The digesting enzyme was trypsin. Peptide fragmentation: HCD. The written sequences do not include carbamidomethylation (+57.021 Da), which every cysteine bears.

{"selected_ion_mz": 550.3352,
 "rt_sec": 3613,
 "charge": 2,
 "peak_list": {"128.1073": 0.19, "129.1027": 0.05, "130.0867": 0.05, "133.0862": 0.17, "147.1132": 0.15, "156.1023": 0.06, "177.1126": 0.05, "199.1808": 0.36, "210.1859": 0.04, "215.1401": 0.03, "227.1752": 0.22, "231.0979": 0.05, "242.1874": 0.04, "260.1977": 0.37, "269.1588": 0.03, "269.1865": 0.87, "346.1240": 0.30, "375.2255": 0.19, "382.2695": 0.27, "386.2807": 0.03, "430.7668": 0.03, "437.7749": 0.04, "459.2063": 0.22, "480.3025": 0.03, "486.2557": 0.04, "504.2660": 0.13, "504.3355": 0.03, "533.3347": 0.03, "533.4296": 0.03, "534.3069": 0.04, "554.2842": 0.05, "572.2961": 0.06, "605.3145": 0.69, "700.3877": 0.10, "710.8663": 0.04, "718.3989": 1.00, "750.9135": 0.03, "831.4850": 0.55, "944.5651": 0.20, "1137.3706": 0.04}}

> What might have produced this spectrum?
(ac)-ILLITEDLK - very strong, 99%

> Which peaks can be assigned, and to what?
128.11 a1 | 129.10 y1-H2O | 130.09 y1-NH3 | 147.11 y1 | 156.10 b1 | 199.18 int(LL-CO) | 215.14 int(IT) | 227.18 int(LL) | 231.10 int(TE) | 242.19 y2-H2O | 260.20 y2 | 269.19 b2 | 346.12 int(TED) | 375.23 y3 | 382.27 b3 | 459.21 int(ITED) | 486.26 y4-H2O | 504.27 y4 | 605.31 y5 | 700.39 y6-H2O | 718.40 y6 | 831.49 y7 | 944.57 y8

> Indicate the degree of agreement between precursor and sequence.
Theoretical m/z 550.3341; mass error +2.0 ppm.

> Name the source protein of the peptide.
Peptidyl-prolyl cis-trans isomerase D (PPID, Q08752), residues 219 to 227.

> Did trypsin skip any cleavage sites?
No, none.

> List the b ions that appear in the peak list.
b1, b2 and b3.